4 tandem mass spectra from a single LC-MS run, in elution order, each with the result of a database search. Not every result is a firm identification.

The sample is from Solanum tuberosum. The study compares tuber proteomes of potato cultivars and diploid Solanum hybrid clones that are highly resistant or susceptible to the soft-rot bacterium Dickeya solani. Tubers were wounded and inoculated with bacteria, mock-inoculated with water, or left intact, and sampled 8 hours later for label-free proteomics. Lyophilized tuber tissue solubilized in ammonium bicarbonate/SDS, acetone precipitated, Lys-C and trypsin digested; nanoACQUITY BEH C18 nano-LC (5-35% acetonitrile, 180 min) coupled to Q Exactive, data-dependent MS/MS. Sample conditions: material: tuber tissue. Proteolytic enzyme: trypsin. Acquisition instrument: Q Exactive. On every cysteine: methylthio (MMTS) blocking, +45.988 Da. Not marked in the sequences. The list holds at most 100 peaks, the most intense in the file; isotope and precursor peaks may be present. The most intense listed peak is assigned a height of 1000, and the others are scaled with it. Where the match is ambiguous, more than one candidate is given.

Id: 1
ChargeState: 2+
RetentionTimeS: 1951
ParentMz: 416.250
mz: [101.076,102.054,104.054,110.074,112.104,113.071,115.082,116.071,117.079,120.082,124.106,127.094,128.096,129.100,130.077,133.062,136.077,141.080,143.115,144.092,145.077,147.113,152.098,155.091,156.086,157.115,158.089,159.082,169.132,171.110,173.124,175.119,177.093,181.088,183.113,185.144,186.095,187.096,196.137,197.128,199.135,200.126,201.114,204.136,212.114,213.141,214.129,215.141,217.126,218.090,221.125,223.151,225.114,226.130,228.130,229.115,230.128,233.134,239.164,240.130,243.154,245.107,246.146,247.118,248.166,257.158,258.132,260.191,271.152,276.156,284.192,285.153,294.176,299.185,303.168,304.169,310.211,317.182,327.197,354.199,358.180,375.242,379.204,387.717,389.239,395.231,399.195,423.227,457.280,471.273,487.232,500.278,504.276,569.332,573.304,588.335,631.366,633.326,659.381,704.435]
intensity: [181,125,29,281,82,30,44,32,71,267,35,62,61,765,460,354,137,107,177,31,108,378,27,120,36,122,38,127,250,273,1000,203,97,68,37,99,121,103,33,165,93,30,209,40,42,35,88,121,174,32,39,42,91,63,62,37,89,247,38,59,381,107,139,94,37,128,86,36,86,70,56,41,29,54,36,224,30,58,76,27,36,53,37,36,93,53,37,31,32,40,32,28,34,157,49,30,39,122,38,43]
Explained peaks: nothing assigned
Likeliest peptide: no peptide assigned
Measured neutral mass: 830.485 Da

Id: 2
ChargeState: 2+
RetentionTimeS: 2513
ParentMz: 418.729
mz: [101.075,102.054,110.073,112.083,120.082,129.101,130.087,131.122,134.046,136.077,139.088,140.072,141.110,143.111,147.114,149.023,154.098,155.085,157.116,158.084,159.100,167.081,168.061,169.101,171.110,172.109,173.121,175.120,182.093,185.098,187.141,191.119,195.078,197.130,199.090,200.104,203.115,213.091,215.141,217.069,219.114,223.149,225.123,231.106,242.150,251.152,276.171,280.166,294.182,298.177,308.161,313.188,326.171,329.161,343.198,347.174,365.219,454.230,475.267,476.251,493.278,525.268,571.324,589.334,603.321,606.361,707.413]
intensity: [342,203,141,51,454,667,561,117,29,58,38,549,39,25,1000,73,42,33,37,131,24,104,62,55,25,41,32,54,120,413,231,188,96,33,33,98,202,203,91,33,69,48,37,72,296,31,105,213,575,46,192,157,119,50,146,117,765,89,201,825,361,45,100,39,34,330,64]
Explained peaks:
- a1, 102.054
- imm. F, 120.082
- y1-H2O, 129.101
- y1-NH3, 130.087
- y1, 147.114
- int. QA-CO, 172.109
- int. AF-CO, 191.119
- int. TL-H2O, 197.130
- int. QA, 200.104
- b2-H2O, 213.091
- int. TL, 215.141
- int. AF, 219.114
- int. LQ, 242.150
- y2-H2O, 276.171
- y2, 294.182
- int. LQA, 313.188
- b3-H2O, 326.171
- int. TLQ, 343.198
- int. QAF, 347.174
- y3, 365.219
- b4-H2O, 454.230
- y4-H2O, 475.267
- y4-NH3, 476.251
- y4, 493.278
- b5-H2O, 525.268
- y5-NH3, 589.334
- y5, 606.361
- y6, 707.413
Likeliest peptide: ETLQAFK [99%]
PTMs: none; Calculated mass: 835.4440 Da; Measured neutral mass: 835.443 Da

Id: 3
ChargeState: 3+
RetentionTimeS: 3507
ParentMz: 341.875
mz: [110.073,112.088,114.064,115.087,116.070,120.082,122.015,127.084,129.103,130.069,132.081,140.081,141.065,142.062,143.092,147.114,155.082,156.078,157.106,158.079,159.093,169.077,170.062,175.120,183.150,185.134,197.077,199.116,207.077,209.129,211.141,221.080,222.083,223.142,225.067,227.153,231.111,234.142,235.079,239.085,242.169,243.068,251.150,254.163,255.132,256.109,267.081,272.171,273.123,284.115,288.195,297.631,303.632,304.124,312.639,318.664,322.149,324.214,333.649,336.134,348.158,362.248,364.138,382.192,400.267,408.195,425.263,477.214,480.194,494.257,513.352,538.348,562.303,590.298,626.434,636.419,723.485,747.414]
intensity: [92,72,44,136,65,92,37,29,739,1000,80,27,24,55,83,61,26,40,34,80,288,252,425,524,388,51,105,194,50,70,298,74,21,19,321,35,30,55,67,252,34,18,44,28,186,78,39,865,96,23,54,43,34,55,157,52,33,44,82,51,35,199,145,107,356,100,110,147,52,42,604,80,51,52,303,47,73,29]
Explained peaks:
- imm. R-NH3, 112.088
- imm. W, 159.093
- y1, 175.120
- y2-H2O, 254.163
- y2, 272.171
- y6++, 362.248
- y3, 400.267
- y4, 513.352
- y5, 626.434
- y6, 723.485
Likeliest peptide: NWPLIKPR [98%]
PTMs: none; Calculated mass: 1022.6025 Da; Measured neutral mass: 1022.603 Da

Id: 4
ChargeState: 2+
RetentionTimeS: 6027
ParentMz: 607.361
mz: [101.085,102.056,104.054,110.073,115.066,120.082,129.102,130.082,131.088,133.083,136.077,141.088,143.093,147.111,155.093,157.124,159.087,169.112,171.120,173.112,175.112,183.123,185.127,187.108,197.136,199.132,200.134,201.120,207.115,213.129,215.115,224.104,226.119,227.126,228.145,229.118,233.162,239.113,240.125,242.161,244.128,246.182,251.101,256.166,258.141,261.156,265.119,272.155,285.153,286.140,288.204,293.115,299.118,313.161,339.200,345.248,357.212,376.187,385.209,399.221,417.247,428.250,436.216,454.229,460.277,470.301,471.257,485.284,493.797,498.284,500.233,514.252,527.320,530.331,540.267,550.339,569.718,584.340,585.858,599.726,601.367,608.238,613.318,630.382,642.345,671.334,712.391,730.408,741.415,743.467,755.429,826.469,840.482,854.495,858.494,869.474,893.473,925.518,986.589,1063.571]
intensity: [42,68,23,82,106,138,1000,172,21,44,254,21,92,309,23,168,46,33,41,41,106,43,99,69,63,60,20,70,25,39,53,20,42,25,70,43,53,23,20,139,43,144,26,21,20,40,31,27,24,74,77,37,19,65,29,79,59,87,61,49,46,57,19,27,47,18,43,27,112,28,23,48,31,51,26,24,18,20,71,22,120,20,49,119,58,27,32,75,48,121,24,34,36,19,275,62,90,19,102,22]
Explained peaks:
- imm. E, 102.056
- y1-H2O, 129.102
- y1, 147.111
- a2, 201.120
- b2, 229.118
- b3-H2O, 339.200
- b3, 357.212
- b4-NH3, 454.229
- b4, 471.257
- b5, 584.340
- y5, 630.382
- y6, 743.467
- b7, 826.469
- y7-NH3, 840.482
Likeliest peptide: VEKNLELQIK [80%]
Measured neutral mass: 1212.707 Da